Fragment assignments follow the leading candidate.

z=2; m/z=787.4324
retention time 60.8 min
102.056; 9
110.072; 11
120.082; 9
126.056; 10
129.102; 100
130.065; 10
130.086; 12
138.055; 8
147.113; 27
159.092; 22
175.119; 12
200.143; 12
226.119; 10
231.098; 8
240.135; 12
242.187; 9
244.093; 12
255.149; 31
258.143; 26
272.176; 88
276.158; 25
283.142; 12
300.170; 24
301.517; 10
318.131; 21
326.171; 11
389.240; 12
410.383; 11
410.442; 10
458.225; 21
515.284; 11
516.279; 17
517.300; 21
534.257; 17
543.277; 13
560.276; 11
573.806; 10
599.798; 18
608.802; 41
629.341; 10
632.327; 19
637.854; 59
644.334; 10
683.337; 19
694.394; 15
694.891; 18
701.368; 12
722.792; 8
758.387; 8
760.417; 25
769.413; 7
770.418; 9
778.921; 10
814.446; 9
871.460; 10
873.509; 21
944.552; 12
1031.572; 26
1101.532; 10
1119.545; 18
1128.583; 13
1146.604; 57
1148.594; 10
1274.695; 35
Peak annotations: 147.113 y1 | 276.158 y2 | 389.240 y3 | 517.300 y4 | 632.327 y5 | 760.417 y6 | 873.509 y7 | 944.552 y8 | 1031.572 y9 | 1146.604 y10 | 573.806 y10 2+ | 1274.695 y11 | 637.854 y11 2+ | 694.394 y12 2+ | 300.170 b2 | 701.368 b6 | 814.446 b7 | 129.102 y1-H2O | 130.086 y1-NH3 | 258.143 y2-H2O | 1128.583 y10-H2O | 629.341 y11-NH3 2+ | 272.176 a2 | 778.921 precursor-NH3 2+ | 242.187 int LK | 244.093 int DQ | 102.056 imm. E | 159.092 imm. W | 694.891 y12 2+ 13C
Call: WLKDSALKDQIEK
Conf.: 0.99
Chemical formula: C71H116N18O22 | Calculated mass: 1572.8512 Da | Mass error: -0.6 ppm | Intensity explained: 61% | Bond coverage: 12 of 12 | Protein match: Histidine kinase/HSP90-like ATPase domain-containing protein (DPMN_005153, A0A9D4MS56) | Position in protein: 621-633 | Precursor neutral mass: 1572.850 Da

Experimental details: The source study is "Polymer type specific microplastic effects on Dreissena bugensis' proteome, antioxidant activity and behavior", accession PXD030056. Taxon: Dreissena rostriformis bugensis. Experimental condition: material: digestive gland. The protease here was trypsin. Recorded on Q Exactive HF-X.